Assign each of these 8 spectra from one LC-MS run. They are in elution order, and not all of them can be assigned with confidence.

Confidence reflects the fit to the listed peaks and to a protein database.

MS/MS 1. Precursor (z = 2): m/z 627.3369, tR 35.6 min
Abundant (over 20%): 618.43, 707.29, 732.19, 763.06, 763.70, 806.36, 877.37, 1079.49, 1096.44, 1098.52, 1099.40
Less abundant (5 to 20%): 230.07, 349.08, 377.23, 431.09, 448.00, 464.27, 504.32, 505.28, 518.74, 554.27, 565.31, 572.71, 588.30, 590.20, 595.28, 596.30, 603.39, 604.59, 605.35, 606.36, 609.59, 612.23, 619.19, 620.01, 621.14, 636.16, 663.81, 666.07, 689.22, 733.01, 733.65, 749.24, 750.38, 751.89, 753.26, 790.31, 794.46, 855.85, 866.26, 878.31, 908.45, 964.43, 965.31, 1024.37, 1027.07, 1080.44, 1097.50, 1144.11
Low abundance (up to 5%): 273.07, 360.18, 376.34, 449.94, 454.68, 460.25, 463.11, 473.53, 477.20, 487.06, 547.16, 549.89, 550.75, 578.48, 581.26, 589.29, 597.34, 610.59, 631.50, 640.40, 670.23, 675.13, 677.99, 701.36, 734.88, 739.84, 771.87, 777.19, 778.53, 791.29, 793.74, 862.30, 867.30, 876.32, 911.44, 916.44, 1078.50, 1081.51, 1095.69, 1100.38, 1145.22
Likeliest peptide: (+229.16)-FSTAAVASDR - 99%
Mods: a TMT 6/10/11-plex tag on the N-terminus
Calculated monoisotopic mass: 1252.6615 Da
Organism: Homo sapiens
Specificity: one end was not made by the enzyme
Stretches of unproven order: A7-S8
Fragment ions: precursor-H2O(2+) = 618.43; b9 = 1079.49; y9 = 877.37; b6 = 806.36; b5 = 707.29; b1 = 377.23; b9 iso1 = 1080.44; y8 = 790.31; b4 = 636.16; a1 = 349.08; y9 iso1 = 878.31; b8 = 964.43; b2 = 464.27; b3 = 565.31; y4-NH3 = 431.09; y3-NH3 = 360.18; y2-NH3 = 273.07; y8 iso1 = 791.29

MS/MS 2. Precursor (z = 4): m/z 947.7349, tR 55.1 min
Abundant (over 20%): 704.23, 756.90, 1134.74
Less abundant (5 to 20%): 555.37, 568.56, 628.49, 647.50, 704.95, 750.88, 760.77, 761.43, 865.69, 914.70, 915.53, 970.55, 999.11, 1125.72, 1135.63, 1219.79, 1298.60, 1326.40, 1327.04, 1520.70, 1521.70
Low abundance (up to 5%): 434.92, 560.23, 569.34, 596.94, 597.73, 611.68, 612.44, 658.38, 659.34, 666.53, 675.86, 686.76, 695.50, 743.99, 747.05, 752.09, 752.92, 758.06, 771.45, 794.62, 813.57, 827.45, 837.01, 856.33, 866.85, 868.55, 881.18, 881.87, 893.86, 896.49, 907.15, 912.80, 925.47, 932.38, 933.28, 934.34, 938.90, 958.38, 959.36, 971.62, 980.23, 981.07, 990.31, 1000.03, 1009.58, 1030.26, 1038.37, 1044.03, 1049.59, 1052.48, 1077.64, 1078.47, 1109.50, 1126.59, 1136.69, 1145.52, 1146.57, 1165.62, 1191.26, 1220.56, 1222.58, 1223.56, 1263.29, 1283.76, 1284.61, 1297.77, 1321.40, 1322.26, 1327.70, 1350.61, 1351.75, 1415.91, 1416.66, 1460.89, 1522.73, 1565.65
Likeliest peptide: (+229.16)-GDTGPP(+15.99)GPQGLQGLP(+15.99)GTGGPP(+15.99)GENGK(+229.16)P(+15.99)GEP(+15.99)GP(+15.99)K(+229.16) - 65%
Fragment ions: y19(2+) = 1134.74; y19(3+) = 756.90; b13(2+) = 704.23; y19-H2O(2+) = 1125.72; b14 = 1520.70; y16(2+) = 999.11; b14(2+) = 760.77; b14 iso1 = 1521.70; y21(2+) = 1219.79; b26(2+) = 1415.91; y22(2+) = 1283.76; y4 = 659.34; b11 = 1222.58; y7 = 958.38; b9 = 1052.48; b4 = 560.23; b12 = 1350.61; b11 iso1 = 1223.56; y7 iso1 = 959.36; b12 iso1 = 1351.75

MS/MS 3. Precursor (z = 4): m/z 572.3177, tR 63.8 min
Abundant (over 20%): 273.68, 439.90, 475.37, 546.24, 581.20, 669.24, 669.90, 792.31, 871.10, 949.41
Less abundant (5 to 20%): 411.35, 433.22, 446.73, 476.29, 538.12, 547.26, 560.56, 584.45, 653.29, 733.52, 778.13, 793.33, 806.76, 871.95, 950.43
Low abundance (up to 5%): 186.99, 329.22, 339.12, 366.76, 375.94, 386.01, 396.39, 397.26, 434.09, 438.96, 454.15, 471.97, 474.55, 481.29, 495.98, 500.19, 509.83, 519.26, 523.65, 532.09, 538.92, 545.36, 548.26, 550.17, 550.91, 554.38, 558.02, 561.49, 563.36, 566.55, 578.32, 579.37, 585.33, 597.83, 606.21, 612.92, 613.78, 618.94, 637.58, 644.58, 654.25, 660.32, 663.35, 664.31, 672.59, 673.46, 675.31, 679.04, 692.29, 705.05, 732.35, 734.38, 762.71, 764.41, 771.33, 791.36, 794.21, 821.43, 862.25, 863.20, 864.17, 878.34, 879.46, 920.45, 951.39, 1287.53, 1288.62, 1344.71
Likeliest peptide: (+229.16)-VGPP(+15.99)GPAGAP(+15.99)GPAGPLGEP(+15.99)GK(+229.16) - 65%; (+229.16)-VGP(+15.99)PGPAGAP(+15.99)GPAGPLGEP(+15.99)GK(+229.16) - 5%
Same sequence; the site is what is uncertain.
Fragment ions for the first candidate: b9(2+) = 475.37; y12(2+) = 669.24; y3 = 546.24; b8(2+) = 439.90; y3(2+) = 273.68; b9 = 949.41; b18(2+) = 871.10; b9 iso1 = 950.43; y3 iso1 = 547.26; b7(2+) = 411.35; y10(2+) = 584.45; y14(2+) = 733.52; y2 = 433.22; b5 = 653.29; y11(2+) = 612.92; b1 = 329.22; y13(2+) = 705.05; y4 = 675.31; b8 = 878.34; b5 iso1 = 654.25; y2 iso1 = 434.09; b8 iso1 = 879.46

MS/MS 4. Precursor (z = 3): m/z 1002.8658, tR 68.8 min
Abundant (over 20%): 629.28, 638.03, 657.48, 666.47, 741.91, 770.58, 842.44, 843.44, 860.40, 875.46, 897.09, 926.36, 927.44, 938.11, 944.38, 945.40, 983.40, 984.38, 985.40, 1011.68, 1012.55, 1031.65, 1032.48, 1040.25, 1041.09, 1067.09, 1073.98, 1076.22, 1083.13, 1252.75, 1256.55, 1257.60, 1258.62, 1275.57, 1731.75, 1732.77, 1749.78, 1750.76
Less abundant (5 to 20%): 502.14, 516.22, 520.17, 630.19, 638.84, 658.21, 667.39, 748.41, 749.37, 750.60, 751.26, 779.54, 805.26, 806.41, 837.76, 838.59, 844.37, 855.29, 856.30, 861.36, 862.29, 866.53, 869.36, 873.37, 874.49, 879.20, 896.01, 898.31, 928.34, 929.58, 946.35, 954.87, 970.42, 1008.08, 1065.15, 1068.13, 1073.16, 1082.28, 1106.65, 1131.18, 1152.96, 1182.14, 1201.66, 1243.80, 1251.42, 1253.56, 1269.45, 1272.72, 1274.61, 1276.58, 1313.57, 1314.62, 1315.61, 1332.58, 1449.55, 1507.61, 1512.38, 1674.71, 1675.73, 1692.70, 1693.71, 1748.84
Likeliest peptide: no reliable match

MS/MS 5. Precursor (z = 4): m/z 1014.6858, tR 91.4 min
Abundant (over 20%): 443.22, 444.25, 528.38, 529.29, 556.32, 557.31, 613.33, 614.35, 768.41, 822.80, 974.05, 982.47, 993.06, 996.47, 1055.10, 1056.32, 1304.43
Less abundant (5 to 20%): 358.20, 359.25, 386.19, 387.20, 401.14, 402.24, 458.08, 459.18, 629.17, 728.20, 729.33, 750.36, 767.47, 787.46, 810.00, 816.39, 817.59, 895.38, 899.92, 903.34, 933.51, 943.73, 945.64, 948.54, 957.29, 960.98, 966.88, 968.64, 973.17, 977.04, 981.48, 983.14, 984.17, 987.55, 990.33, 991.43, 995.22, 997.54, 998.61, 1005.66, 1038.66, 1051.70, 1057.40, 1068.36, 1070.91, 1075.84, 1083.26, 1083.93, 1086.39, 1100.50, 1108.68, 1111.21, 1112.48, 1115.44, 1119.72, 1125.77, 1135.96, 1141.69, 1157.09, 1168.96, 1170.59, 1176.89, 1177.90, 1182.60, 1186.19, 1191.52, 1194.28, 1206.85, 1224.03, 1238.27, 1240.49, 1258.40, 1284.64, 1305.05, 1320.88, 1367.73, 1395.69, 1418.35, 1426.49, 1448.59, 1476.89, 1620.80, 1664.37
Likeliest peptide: (+229.16)-PNFQGTHC(+57.02)ELC(+57.02)APGFYGPGC(+57.02)QPC(+57.02)QC(+57.02)SSPGVADDR - 90%
Mods: a TMT 6/10/11-plex tag on the N-terminus, carbamidomethylation on C8, carbamidomethylation on C11, carbamidomethylation on C20, carbamidomethylation on C23 and carbamidomethylation on C25
Calculated monoisotopic mass: 4054.7116 Da
Organism: Homo sapiens
Stretches of unproven order: P1-C11, P13-G14, F15-Y16, P18-C20, P22-C23, Q24-C25, P28-R34
Fragment ions: y6-H2O = 614.35; y5-H2O = 557.31; b16(2+) = 1055.10; b12(2+) = 822.80; b21(2+) = 1304.43; y7 = 729.33; b27(2+) = 1664.37; y11 = 1191.52; b11(2+) = 787.46; b17(2+) = 1083.93; b14(2+) = 899.92; y13 = 1448.59; b10-H2O = 1395.69; y9 = 903.34; b20(2+) = 1240.49; y8 = 816.39; b26(2+) = 1620.80

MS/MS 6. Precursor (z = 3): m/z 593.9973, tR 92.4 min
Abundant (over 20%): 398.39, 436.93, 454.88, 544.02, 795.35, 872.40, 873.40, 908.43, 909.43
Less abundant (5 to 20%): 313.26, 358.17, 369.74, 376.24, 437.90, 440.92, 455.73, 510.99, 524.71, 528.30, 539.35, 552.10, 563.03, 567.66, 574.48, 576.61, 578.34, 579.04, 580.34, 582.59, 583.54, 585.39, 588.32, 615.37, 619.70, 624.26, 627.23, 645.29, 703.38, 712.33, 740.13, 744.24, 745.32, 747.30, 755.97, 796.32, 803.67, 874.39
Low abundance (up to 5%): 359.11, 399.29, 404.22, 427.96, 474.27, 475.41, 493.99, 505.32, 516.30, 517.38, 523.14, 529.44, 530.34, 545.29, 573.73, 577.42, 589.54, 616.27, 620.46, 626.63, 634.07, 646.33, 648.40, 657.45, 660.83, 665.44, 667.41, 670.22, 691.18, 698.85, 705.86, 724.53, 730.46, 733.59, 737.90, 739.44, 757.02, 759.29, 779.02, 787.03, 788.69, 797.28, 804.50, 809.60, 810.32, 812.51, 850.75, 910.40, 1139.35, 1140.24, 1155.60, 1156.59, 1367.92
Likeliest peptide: (+229.16)-GAP(+15.99)GPP(+15.99)GLP(+15.99)GSVDLLR - 75%
Fragment ions: y8(2+) = 436.93; b8(2+) = 454.88; y8 = 872.40; b7(2+) = 398.39; b8 = 908.43; b7 = 795.35; b2 = 358.17; b7 iso1 = 796.32; precursor-H2O(3+) = 588.32; b4 = 528.30; b12-H2O(2+) or b12-NH3(2+) = 624.26; b9(2+) = 510.99; y14(2+) = 712.33; y5 = 615.37; y11(2+) = 578.34; b4 iso1 = 529.44; y7 = 759.29; b2 iso1 = 359.11; y4 = 516.30; y11 = 1155.60

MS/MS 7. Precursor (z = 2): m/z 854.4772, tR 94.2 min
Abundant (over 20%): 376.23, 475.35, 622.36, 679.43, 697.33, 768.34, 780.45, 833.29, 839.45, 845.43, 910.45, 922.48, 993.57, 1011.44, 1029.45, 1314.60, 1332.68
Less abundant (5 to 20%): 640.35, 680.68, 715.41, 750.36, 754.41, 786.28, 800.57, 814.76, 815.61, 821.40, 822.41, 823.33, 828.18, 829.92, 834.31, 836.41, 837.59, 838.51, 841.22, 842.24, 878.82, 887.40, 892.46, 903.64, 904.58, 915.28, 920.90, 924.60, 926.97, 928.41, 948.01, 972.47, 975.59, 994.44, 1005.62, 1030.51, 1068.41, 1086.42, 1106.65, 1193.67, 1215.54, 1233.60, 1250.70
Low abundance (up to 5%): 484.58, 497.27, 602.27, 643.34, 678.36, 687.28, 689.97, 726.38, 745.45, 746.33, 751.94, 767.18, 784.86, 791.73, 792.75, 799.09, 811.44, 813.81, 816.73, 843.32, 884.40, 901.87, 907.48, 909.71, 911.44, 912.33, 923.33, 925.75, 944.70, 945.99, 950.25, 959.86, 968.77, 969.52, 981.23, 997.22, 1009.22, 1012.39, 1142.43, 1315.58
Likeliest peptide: TVEGAGSIAAATGFVK(+229.16) - 99%
Mods: a TMT 6/10/11-plex tag on K16
Calculated monoisotopic mass: 1706.9406 Da
Organism: Homo sapiens
Stretches of unproven order: T1-V2, E3-A5
Fragment ions: y4 = 679.43; y8 = 993.57; y5 = 780.45; b15 = 1332.68; y1 = 376.23; y7 = 922.48; precursor-H2O(2+) = 845.43; b12-H2O = 1011.44; b15-H2O = 1314.60; y2 = 475.35; b12 = 1029.45; y3 = 622.36; b11-H2O = 910.45; b8-H2O = 697.33; b10-H2O = 839.45; b9-H2O = 768.34; b14 = 1233.60; b13-H2O = 1068.41; b11 = 928.41; b14-H2O = 1215.54; y8-H2O = 975.59; y14(2+) = 754.41; b9 = 786.28; y11 = 1250.70; y9 = 1106.65; b8 = 715.41; b13 = 1086.42; y8 iso1 = 994.44; b12 iso1 = 1030.51; y10 = 1193.67; y7 iso1 = 923.33; b15-H2O iso1 = 1315.58; b11-H2O iso1 = 911.44; b12-H2O iso1 = 1012.39; b7 = 602.27

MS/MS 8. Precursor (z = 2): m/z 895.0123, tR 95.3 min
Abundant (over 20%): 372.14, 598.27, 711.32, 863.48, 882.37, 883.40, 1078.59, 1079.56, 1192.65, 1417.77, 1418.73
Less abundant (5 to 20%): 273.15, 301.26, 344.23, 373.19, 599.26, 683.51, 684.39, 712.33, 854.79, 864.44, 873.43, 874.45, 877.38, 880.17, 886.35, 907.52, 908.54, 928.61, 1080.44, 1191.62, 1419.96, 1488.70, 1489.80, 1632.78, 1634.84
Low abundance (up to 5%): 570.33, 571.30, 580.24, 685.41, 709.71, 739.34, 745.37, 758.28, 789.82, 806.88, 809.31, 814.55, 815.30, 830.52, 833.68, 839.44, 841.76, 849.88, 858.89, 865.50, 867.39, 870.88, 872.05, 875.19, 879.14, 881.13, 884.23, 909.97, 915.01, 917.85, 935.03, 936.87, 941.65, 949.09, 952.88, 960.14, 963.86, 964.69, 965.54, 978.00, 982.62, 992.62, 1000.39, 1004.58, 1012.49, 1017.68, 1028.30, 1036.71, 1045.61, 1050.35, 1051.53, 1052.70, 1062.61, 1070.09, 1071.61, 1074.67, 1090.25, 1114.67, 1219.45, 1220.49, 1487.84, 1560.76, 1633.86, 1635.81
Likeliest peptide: (+229.16)-AAPELPVPTGGPAVGAR - 99%
Mods: a TMT 6/10/11-plex tag on the N-terminus
Calculated monoisotopic mass: 1788.0097 Da
Organism: Homo sapiens
Specificity: one end was not made by the enzyme
Stretches of unproven order: P3-E4, P6-V7, G10-R17
Fragment ions: y12 = 1078.59; b4 = 598.27; b5 = 711.32; b2 = 372.14; y15 = 1417.77; y10 = 882.37; b7 = 907.52; b1 = 301.26; b4 iso1 = 599.26; y13 = 1191.62; b2 iso1 = 373.19; y8 = 684.39; y16 = 1488.70; a1 = 273.15; a2 = 344.23; b8 = 1004.58; b4-H2O = 580.24

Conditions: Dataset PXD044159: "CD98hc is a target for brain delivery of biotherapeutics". The sample was prepared from Homo sapiens. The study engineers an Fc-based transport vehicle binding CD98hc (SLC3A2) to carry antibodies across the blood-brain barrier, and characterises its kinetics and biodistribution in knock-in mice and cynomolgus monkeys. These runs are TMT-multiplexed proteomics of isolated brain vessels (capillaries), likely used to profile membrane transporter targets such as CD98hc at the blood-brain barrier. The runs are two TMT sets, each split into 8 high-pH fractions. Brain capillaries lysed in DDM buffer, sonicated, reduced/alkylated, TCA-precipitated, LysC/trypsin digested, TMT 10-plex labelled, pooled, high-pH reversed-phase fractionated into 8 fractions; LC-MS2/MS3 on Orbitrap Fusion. Cleaved with trypsin. Fragmentation: CID; instrument: Orbitrap Fusion. Low-resolution MS/MS; allow 0.5 m/z on fragment masses.